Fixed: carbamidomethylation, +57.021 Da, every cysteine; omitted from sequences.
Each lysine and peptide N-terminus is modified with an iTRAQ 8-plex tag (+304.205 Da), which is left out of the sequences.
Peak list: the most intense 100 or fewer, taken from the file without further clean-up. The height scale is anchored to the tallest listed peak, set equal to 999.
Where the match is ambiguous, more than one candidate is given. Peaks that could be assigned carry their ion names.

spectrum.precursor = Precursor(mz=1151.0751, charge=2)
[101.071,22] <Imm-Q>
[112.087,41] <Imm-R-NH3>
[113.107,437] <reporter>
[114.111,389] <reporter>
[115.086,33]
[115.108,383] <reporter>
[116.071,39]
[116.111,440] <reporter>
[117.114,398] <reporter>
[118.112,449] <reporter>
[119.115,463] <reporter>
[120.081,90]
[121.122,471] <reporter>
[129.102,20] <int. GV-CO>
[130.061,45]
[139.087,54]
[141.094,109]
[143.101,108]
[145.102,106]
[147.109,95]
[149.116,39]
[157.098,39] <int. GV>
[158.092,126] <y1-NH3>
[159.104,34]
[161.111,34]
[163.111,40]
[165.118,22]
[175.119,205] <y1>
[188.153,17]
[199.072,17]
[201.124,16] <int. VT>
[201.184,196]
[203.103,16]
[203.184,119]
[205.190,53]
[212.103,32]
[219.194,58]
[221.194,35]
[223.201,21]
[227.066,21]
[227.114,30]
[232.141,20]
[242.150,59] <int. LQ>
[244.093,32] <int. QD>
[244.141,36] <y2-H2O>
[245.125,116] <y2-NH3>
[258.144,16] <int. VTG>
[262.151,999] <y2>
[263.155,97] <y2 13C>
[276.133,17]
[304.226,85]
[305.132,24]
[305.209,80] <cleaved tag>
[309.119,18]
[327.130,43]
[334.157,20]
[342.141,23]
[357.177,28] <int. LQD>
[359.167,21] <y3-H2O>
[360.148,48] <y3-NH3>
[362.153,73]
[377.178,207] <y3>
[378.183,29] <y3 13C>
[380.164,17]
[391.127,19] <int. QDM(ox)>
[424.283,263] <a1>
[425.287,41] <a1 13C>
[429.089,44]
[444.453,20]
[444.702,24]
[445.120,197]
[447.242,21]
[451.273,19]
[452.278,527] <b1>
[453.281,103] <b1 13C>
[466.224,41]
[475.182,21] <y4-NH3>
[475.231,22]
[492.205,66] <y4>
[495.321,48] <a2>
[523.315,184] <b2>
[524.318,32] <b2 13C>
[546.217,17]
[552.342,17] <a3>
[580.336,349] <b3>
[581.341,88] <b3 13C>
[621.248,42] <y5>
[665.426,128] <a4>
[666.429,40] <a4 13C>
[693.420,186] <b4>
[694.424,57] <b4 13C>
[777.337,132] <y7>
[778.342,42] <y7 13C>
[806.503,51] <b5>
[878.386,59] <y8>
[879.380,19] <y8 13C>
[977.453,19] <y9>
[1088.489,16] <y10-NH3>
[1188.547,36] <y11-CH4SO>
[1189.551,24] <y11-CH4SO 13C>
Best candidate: FAGLLQDM(ox)QVTGVEDDSR (confidence 0.99)
Elemental formula: C90[13C]7H157N26[15N]O35S | Calculated monoisotopic mass: 2300.1261 Da | Matched intensity: 79% | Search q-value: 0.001 | Protein match: C-type lectin domain containing 16A (Clec16a, A0A8I5ZW56) | Position in protein: 761-778 | Precursor neutral mass: 2300.136 Da

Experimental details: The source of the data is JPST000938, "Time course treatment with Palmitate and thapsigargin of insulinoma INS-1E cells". Taxonomy: Rattus rattus. Sample details: material: INS-1E insulinoma cells; strain: INS-1E. Enzyme: trypsin. The fragmentation method was HCD, and the measurements were made on LTQ Orbitrap Velos.